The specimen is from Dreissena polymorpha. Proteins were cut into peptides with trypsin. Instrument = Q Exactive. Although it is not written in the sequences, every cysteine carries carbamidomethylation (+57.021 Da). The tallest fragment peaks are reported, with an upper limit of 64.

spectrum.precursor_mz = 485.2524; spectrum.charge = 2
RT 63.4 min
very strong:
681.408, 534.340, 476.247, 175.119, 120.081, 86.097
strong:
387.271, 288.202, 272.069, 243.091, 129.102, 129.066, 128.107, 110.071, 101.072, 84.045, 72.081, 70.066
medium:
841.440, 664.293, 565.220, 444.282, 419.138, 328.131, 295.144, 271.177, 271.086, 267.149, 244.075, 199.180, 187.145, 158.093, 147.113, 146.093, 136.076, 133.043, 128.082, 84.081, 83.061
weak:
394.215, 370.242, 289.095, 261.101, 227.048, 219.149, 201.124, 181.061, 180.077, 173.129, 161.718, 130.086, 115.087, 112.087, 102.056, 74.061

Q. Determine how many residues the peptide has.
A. 7 residues.

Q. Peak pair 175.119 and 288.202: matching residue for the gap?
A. Observed 113.083, residue mass 113.084, matched to leucine or isoleucine (L/I).

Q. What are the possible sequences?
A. QCFFVLR
Reliability: near certain

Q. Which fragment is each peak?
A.
72.081 → V immonium
84.045 → Q-NH3 immonium
86.097 → L/I immonium
101.072 → a1
112.087 → R-NH3 immonium
120.081 → F immonium
133.043 → C(cam) immonium
158.093 → y1-NH3
175.119 → y1
261.101 → a2
267.149 → internal FF-CO
271.086 → b2-H2O
271.177 → y2-NH3
272.069 → b2-NH3
288.202 → y2
289.095 → b2
295.144 → internal FF
370.242 → y3-NH3
387.271 → y3
394.215 → internal FFV
419.138 → b3-NH3
476.247 → precursor-H2O(2+)
534.340 → y4
565.220 → b4-H2O
664.293 → b5-H2O
681.408 → y5
841.440 → y6